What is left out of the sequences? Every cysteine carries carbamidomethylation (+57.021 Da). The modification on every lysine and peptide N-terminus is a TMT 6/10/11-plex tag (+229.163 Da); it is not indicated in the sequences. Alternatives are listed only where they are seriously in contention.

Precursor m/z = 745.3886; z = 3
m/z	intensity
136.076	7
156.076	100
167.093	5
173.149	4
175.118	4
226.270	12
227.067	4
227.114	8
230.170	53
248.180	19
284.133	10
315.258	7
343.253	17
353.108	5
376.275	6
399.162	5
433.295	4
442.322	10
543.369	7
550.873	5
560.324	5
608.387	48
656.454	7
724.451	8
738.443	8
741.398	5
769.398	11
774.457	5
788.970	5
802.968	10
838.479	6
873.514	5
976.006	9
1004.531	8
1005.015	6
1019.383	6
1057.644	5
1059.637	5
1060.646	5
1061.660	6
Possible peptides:
1) LVTISKDPYEACDGAH	99%
Modifications: only the fixed ones | Elemental formula: C92[13C]8H158N22[15N]2O31S | Error: -0.7 ppm | Intensity explained: 72% | Cleavages seen: 13 of 15 | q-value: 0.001 | Source protein: UDP-glucose 6-dehydrogenase (UGDH, O60701) | Position in protein: 394-409 | Organism: Homo sapiens | Measured neutral mass: 2233.144 Da | Residues whose order the peaks leave open: S5-K6, P8-Y9
Fragment ions: 136.076 -> immonium Y; 156.076 -> y1; 227.114 -> y2; 230.170 -> whole tag; 284.133 -> y3; 315.258 -> a1; 343.253 -> b1; 399.162 -> y4; 442.322 -> b2; 543.369 -> b3; 550.873 -> b6++; 560.324 -> SKD internal; 608.387 -> b7++; 656.454 -> b4; 738.443 -> b9++; 802.968 -> b10++; 838.479 -> b11++; 976.006 -> b13++; 1004.531 -> b14++; 1019.383 -> y9

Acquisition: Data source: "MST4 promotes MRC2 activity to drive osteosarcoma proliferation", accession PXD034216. The analysed material came from Homo sapiens. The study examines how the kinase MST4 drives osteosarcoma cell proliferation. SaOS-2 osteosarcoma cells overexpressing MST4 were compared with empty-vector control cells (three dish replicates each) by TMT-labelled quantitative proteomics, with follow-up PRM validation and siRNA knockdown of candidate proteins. Conditions of this sample: strain: SaOS-2; material: osteosarcoma cells; tmt mix: MST4 overexpression and empty vector control, three replicates each. Proteins were digested with trypsin. Acquisition details: instrument Orbitrap Fusion, fragmentation HCD.